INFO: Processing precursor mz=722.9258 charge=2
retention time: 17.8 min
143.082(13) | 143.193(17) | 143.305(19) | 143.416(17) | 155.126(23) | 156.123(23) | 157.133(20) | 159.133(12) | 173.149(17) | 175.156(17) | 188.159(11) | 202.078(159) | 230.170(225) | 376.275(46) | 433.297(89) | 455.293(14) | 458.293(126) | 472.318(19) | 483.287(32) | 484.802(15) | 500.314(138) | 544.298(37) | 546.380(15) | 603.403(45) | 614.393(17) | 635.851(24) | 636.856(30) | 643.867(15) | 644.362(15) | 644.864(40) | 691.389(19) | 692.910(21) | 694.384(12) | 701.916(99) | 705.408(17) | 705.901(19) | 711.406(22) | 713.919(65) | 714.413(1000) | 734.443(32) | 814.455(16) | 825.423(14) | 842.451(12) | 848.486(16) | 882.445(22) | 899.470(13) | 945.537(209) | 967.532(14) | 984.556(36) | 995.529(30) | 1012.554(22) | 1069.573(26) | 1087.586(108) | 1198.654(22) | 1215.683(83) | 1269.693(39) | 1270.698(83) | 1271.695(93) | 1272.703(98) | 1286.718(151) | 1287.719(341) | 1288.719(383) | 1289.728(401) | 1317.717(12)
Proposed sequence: [+229.1629]-GGRPNMGIGK[+229.1629]
Match confidence: near certain, 99%
Not ruled out: n/a
Modifications: a TMT 6/10/11-plex tag on the N-terminus and a TMT 6/10/11-plex tag on K10
Theoretical neutral mass: 1443.8386 Da
Share of listed intensity explained: 45%
Bond coverage: 7 of 9
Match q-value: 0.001
Fragment ions:
ion	m/z
y(1)	376.275
y(2)	433.297
y(3)	546.380
y(4)	603.403
y(5)	734.443
y(6)	848.486
y(7)	945.537
b(3)	500.314
b(5)	711.406
b(6)	842.451
b(7)	899.470
b(8)	1012.554
b(9)	1069.573
b(3)-NH3	483.287
b(5)-NH3	694.384
b(6)-NH3	825.423
b(7)-NH3	882.445
b(8)-NH3	995.529
a(3)	472.318
a(6)	814.455
a(8)	984.556
prec-H2O^2+	713.919
prec-NH3^2+	714.413
whole tag	230.170

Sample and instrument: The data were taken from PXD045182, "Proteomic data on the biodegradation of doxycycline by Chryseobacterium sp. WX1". The sample was prepared from Chryseobacterium sp. P567. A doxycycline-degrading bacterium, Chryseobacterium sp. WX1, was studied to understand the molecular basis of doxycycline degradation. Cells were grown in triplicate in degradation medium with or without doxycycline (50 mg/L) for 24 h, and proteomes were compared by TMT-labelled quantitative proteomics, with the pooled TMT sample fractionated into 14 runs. Conditions of this sample: strain: WX1; material: cells; time: 24 h; medium: doxycycline degradation medium. Proteolytic enzyme: trypsin. MS/MS on Orbitrap Exploris 480, fragmentation by HCD.